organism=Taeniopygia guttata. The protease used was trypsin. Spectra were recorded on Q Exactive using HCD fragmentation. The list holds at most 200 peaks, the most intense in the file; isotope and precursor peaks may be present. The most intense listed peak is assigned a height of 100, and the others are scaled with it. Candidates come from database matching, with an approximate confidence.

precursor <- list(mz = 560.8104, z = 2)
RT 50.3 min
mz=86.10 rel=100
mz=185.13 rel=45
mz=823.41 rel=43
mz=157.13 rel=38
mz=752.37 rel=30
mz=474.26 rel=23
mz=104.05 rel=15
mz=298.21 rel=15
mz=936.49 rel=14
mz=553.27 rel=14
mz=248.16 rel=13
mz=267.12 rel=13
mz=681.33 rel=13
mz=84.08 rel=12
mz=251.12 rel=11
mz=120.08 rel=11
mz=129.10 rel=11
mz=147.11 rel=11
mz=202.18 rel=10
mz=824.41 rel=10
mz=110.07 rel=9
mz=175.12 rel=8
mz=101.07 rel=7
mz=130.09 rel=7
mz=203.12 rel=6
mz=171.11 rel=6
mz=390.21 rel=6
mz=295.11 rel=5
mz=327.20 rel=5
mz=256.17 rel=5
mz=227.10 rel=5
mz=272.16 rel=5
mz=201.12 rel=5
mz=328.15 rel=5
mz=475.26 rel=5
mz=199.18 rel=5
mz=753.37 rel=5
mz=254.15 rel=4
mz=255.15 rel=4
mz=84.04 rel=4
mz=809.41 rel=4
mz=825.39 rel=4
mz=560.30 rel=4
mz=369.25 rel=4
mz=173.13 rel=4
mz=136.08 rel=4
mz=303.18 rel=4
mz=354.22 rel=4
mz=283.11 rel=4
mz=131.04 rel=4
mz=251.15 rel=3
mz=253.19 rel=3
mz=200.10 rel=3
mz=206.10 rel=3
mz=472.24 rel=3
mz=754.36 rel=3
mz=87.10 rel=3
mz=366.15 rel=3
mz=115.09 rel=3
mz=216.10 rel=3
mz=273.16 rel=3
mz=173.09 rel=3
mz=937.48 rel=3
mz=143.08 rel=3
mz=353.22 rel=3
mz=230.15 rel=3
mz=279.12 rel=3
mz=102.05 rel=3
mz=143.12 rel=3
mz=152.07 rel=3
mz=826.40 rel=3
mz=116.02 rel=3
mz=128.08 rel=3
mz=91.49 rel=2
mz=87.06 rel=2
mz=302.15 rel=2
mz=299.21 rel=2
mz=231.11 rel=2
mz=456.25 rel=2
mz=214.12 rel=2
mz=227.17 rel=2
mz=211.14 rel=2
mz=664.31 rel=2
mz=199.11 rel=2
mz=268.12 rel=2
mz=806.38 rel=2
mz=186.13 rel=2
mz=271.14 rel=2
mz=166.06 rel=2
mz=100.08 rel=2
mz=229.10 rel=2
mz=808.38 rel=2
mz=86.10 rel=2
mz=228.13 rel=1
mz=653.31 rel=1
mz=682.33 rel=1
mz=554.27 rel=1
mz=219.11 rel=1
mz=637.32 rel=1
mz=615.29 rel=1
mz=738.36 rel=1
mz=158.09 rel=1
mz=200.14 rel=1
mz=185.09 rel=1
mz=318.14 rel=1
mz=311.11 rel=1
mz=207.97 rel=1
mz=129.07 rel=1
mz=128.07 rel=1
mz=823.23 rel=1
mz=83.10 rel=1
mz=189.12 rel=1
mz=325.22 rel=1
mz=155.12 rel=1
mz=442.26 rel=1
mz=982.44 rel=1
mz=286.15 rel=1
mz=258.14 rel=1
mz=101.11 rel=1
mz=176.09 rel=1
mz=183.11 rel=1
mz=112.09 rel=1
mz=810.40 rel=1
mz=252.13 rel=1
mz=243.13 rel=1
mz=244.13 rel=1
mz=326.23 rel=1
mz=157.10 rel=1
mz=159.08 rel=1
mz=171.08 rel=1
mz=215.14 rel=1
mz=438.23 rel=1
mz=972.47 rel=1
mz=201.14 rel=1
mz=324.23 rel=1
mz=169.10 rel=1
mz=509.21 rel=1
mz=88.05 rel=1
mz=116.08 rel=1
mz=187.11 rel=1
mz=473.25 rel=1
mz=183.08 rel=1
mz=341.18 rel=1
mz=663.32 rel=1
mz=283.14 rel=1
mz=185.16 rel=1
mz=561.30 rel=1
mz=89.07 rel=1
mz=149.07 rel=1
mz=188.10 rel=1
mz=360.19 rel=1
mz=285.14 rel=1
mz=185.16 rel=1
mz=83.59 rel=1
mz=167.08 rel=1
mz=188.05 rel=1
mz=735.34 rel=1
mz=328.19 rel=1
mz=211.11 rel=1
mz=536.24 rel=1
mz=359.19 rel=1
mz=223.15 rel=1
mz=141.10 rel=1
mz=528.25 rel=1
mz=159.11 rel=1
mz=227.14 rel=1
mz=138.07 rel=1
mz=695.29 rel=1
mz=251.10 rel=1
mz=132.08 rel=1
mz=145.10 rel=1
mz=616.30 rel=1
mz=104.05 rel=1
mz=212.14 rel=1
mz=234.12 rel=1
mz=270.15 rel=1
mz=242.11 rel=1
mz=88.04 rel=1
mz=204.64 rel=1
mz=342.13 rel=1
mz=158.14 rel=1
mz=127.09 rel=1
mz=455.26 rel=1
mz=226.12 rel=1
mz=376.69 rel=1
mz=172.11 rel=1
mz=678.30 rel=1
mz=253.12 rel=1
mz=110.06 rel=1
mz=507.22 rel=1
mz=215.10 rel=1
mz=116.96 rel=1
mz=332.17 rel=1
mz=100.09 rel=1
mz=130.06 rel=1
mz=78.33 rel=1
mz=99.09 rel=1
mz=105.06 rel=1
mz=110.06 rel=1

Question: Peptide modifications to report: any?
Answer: The answer is no.

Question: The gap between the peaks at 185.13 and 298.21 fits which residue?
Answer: A residue mass of 113.08, that of leucine or isoleucine (L/I), matches the observed gap of 113.08.

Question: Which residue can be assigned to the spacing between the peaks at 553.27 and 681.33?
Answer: Observed 128.06, residue mass 128.06, matched to glutamine (Q).

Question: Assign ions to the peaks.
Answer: 175.12 [y1], 303.18 [y3], 390.21 [y4], 553.27 [y5], 681.33 [y6], 752.37 [y7], 376.69 [y7^2+], 823.41 [y8], 936.49 [y9], 185.13 [b2], 298.21 [b3], 369.25 [b4], 158.09 [y1-NH3], 286.15 [y3-NH3], 536.24 [y5-NH3], 663.32 [y6-H2O], 664.31 [y6-NH3], 735.34 [y7-NH3], 806.38 [y8-NH3], 157.13 [a2], 115.09 [AA-CO internal], 129.07 [GA internal], 143.08 [AA internal], 199.18 [LI-CO internal], 200.10 [AQ internal], 216.10 [SGA internal], 227.17 [LI internal], 256.17 [IAA internal], 271.14 [AAQ internal], 84.04 [imm(Q-NH3)], 86.10 [imm(L/I)], 101.07 [imm(Q)], 112.09 [imm(R-NH3)], 136.08 [imm(Y)], 87.10 [imm(L/I) M+1], 158.14 [a2 M+1], 186.13 [b2 M+1], 554.27 [y5 M+1], 753.37 [y7 M+1], 824.41 [y8 M+1]

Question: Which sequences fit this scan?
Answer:
#1 ALIAAQYSGAR (confidence 99%)

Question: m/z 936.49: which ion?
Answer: Identity of m/z 936.49: y9 - the last 9 residues (IAAQYSGAR), charge 1+.

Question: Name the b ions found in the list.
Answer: b2, b3 and b4.